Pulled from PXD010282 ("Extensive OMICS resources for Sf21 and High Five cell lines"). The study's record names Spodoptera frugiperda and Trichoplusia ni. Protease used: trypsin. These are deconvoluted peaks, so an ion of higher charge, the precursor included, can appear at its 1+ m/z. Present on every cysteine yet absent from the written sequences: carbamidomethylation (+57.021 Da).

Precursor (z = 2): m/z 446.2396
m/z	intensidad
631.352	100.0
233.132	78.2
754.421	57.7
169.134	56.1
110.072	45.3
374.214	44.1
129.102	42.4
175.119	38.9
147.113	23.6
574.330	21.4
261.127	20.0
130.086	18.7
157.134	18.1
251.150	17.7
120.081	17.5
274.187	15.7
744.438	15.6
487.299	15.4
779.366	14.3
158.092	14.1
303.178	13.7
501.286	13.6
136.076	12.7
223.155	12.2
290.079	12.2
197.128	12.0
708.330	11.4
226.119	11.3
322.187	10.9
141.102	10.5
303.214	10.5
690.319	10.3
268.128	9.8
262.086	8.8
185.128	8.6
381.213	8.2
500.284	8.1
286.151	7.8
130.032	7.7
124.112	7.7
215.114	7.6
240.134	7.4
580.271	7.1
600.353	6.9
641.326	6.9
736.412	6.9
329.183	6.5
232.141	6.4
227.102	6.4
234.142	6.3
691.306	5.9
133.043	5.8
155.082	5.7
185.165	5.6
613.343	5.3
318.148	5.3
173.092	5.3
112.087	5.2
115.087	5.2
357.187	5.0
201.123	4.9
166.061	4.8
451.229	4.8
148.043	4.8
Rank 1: M(ox)LGSIAAGR [0.99]
Modified residues: oxidation on M1 | Formula: C36H66N12O12S | Monoisotopic mass: 890.4644 Da | Mass error: +0.3 ppm | Explained intensity: 41%
Marked peaks:
175.12 → y1 +R
232.14 → y2 +G
303.18 → y3 +A
374.21 → y4 +A
487.30 → y5 +I
574.33 → y6 +S
631.35 → y7 +G
744.44 → y8 +L
261.13 → b2 +M(ox)L
318.15 → b3 +G
158.09 → y1-NH3
215.11 → y2-NH3
286.15 → y3-NH3
357.19 → y4-NH3
613.34 → y7-H2O
197.13 → b2-CH4SO
233.13 → a2
329.18 → GSIA internal
112.09 → Imm-R-NH3